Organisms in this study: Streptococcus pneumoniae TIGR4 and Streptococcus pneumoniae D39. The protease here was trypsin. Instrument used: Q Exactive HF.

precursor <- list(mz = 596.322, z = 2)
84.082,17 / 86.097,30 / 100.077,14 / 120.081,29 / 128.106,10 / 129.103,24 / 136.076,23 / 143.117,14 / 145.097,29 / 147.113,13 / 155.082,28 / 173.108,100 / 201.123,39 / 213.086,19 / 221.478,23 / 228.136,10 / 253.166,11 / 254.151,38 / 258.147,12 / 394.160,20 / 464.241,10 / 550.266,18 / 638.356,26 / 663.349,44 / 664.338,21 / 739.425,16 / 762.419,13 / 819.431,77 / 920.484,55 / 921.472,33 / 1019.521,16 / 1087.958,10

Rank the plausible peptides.
ATVTGVLRPDY
Posterior probability: 99%
Competing matches: none close

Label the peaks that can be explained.
y7 at 819.431 | y8 at 920.484 | y5 at 663.349 | TV internal at 201.123 | b3-H2O at 254.151 | imm. L/I at 86.097 | a2 at 145.097 | b2-H2O at 155.082 | imm. Y at 136.076 | y3 at 394.160 | PD internal at 213.086 | y4 at 550.266 | y6 at 762.419 | VTG internal at 258.147

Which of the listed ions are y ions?
y3, y4, y5, y6, y7 and y8.

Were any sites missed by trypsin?
There are none.

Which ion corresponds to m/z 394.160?
m/z 394.160, ion y3, the last 3 residues (PDY), charge 1+.